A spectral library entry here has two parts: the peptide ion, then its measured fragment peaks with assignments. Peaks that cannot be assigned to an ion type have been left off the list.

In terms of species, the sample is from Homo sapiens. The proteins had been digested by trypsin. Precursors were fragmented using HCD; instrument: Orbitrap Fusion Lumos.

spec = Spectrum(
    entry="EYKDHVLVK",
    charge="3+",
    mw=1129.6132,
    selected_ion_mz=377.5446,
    mzs=[655.282, 129.102, 147.112, 130.086, 136.075, 754.349, 246.181, 328.145, 185.164, 359.265, 110.071, 371.541, 518.223, 213.159, 867.433, 265.118, 458.333, 352.161, 253.093, 465.245, 419.759, 434.221, 710.416],
    intensities=[999, 897, 616, 480, 467, 407, 331, 307, 288, 285, 274, 260, 223, 175, 153, 147, 142, 135, 112, 93, 91, 75, 74],
    annotation=["b5-18", "y1-18", "y1", "y1-17", "immonium Y", "b6-18", "y2", "b5-18(2+)", "internal VL-28", "y3", "immonium H", "prec-18(3+)", "b4-18", "internal VL", "b7-18", "a2", "y4", "internal DHV", "internal DH", "internal DHVL", "y7(2+)", "b7-18(2+)", "y6"]
)
Est. probability: 0.99